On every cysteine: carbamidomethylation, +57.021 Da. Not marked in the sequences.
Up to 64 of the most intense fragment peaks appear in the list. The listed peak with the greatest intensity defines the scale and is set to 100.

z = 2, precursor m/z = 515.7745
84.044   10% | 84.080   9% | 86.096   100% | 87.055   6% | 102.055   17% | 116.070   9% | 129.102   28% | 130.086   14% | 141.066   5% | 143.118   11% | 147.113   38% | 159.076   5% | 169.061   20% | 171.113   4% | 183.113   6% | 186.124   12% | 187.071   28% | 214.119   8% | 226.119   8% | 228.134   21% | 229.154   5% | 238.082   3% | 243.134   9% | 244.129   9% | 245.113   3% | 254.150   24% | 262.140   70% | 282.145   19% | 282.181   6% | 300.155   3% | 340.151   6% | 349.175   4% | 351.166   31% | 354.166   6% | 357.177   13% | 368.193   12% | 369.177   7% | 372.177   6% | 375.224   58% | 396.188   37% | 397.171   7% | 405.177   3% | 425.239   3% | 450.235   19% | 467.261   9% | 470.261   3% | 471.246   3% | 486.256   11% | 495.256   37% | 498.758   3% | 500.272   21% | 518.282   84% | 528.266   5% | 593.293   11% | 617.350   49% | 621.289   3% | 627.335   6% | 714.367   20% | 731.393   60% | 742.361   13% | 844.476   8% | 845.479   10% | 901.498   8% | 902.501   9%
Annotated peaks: y(1) +K at 147.113, y(2) +D at 262.140, y(3) +L at 375.224, y(4) +E(me) at 518.282, y(5) +V at 617.350, y(6) +N at 731.393, y(7) +L at 844.476, y(8) +G at 901.498, b(2) +EG at 187.071, b(3) +L at 300.155, y(1)-H2O at 129.102, y(1)-NH3 at 130.086, y(2)-H2O at 244.129, y(2)-NH3 at 245.113, y(4)-H2O at 500.272, y(6)-NH3 at 714.367, b(2)-H2O at 169.061, b(3)-H2O at 282.145, b(4)-H2O at 396.188, b(4)-NH3 at 397.171, b(5)-H2O at 495.256, a(1) at 102.055, a(2) at 159.076, int GL-CO at 143.118, int GL at 171.113, int NV-CO at 186.124, int NV at 214.119, int LN at 228.134, int VE(me) at 243.134, int E(me)LD-H2O at 354.166, int NVE(me) at 357.177, int E(me)LD at 372.177, int LNVE(me) at 470.261, int VE(me)LD at 471.246, immonium E-H2O at 84.044, immonium K-NH3 at 84.080, immonium L/I at 86.096, immonium N at 87.055, y(8) isotope at 902.501
Potential peptides:
- EGLNVE(me)LDK (0.90)
Modified residues: methylation on E6; Elemental formula: C44H75N11O17; Theoretical neutral mass: 1029.5342 Da; Mass error: +0.2 ppm; Explained intensity: 80%; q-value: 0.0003; Taxon: Prevotella intermedia

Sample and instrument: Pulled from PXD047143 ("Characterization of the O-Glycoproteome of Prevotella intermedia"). Origin (species): Prevotella intermedia ATCC 25611 = DSM 20706. Experimental condition: strain: ATCC 25611. Proteolysis was carried out with trypsin. Which instrument? Orbitrap Fusion Lumos.